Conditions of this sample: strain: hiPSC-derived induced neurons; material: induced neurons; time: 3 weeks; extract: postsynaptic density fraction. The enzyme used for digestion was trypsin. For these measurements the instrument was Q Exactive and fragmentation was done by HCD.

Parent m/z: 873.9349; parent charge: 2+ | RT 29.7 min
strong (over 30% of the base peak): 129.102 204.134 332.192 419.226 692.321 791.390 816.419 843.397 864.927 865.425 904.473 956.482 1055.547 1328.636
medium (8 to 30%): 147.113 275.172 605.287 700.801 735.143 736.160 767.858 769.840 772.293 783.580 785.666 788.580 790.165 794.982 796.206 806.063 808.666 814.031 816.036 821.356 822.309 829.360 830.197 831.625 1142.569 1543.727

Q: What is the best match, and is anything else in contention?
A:
#1 DERNQSIIVSGESGAGK 99%

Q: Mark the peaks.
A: 129.102 y1-H2O | 147.113 y1 | 204.134 y2 | 275.172 y3 | 332.192 y4 | 419.226 y5 | 605.287 y7 | 692.321 y8 | 791.390 y9 | 816.419 y16++ | 843.397 b7 | 864.927 prec-H2O++ | 865.425 prec-NH3++ | 904.473 y10 | 956.482 b8 | 1055.547 b9 | 1142.569 b10 | 1328.636 b12 | 1543.727 b15

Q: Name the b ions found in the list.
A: b7, b8, b9, b10, b12 and b15.

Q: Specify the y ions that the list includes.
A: y1, y2, y3, y4, y5, y7, y8, y9, y10 and y16.

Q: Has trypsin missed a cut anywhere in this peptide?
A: 1, C-terminal to R3.